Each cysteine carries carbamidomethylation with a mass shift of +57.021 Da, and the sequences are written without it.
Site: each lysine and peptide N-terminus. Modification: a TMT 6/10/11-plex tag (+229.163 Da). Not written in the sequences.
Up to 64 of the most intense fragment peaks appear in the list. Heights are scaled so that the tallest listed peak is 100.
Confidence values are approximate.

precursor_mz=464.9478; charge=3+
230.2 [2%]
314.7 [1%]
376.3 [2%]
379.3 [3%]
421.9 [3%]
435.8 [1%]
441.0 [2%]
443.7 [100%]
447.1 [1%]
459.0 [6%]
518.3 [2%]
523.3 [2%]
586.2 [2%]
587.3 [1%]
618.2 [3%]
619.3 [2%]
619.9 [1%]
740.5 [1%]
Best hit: RLEELM[Oxidation]K (0.60); RIEEIM[Oxidation]K (0.25)
Mass alone cannot separate the I and L versions.
Peak identities for the leading candidate: 379.3 is b(4)++, 459.0 is precursor-H2O+++, 523.3 is y(2)

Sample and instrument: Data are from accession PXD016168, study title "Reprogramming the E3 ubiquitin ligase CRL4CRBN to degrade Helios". Sample organism: Homo sapiens. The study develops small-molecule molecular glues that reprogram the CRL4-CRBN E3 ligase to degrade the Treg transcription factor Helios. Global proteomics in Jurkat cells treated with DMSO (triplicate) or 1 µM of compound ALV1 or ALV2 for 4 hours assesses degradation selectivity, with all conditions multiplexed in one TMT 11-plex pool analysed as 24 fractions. enzyme=trypsin. Mass spectrometer: Orbitrap Fusion Lumos. Fragmentation method: CID. Fragment tolerance: 0.5 m/z.